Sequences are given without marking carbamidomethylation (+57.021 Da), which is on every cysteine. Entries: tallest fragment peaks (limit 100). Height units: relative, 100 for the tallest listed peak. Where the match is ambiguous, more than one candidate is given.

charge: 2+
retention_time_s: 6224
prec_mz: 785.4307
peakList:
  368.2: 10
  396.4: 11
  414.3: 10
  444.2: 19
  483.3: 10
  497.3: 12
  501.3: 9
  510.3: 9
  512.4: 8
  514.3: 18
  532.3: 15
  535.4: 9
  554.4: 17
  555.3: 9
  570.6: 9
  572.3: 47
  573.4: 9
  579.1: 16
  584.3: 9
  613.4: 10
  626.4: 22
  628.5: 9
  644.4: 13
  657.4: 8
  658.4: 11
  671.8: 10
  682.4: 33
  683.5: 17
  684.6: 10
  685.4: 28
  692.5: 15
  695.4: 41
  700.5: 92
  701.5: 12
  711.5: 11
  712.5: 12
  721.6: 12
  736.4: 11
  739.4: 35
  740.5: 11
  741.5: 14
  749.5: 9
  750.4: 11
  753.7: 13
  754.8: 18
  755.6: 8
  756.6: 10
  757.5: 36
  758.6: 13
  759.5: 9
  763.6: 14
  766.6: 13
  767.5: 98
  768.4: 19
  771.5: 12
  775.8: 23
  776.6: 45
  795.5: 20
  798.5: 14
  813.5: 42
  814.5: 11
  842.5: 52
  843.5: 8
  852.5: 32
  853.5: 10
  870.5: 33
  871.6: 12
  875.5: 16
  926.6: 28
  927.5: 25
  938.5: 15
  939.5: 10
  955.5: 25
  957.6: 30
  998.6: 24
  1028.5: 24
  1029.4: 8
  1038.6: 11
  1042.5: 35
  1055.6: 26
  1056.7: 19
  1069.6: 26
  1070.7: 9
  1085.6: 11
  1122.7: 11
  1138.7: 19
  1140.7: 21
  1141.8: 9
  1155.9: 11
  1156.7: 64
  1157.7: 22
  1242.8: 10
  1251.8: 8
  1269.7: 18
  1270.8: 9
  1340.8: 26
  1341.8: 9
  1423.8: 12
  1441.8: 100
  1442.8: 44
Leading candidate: WQQQELIAELRR
Estimated confidence: confident
Modified residues: none | Chemical formula: C69H112N22O20 | Share of listed intensity explained: 24% | Bond coverage: 6 of 11 | From protein: Formin-like protein 3 (FMNL3, Q8IVF7) | Protein positions: 965-976 | Protein's organism: Homo sapiens | Stretches of unproven order: Q3-E5, E9-R12
Annotation: b4-NH3 = 554.4, y4 = 573.4, y5-H2O = 626.4, y10++ = 628.5, y5 = 644.4, b5-H2O = 682.4, b5-H2O isotope = 683.5, y11++ = 692.5, b5 = 700.5, b5 isotope = 701.5, y6 = 757.5, y6 isotope = 758.6, precursor-H2O++ = 776.6, b6-H2O = 795.5, b6 = 813.5, b6 isotope = 814.5, y7 = 870.5, y7 isotope = 871.6, b7 = 926.6

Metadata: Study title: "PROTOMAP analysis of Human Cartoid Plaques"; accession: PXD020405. organism=Homo sapiens. Recorded for this sample: material: carotid atherosclerotic plaque tissue; clinical group: carotid atherosclerosis; method: SDS-PAGE in-gel tryptic digest, label-free LC-MS/MS; fraction: gel band 1. The proteins were cleaved with trypsin. Ions fragmented via CID. Expect fragment mass errors of up to 0.5 m/z.